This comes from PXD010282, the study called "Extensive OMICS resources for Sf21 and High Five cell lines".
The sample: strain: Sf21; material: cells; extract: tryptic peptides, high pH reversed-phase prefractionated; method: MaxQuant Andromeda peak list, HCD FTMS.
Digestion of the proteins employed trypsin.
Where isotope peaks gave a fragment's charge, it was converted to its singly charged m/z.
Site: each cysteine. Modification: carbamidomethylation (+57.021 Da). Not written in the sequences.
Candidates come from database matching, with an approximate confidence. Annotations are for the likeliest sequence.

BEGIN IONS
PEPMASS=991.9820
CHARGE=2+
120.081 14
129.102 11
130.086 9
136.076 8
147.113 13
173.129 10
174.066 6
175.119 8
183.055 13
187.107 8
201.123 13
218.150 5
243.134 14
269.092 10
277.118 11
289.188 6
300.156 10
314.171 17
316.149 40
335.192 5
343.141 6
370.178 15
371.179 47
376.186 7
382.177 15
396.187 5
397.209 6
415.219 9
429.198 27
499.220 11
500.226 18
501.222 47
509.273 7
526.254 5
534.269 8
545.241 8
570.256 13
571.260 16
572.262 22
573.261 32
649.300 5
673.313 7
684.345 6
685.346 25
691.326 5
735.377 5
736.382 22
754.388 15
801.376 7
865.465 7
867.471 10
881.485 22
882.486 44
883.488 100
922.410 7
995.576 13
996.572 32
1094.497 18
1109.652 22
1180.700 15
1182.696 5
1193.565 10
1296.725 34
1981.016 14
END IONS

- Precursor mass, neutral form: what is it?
  Evaluating 2 × (m/z − 1.00728) gives 1981.949 Da.

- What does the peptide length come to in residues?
  Residue count: 18.

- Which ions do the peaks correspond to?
  b3 = 316.149, y10 = 1094.497, F immonium = 120.081, y1 = 147.113, b2 = 201.123, y1-H2O = 129.102, y11 = 1193.565, a2 = 173.129, b4 = 415.219, y1-NH3 = 130.086, y5 = 534.269, y8 = 922.410, b6-H2O = 673.313, y3 = 289.188, b4-H2O = 397.209, y2 = 218.150, y6 = 649.300, b6 = 691.326

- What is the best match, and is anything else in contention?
  1) SLDVFEVVTACLDNMAAK	high, 99%

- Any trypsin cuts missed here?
  There are none.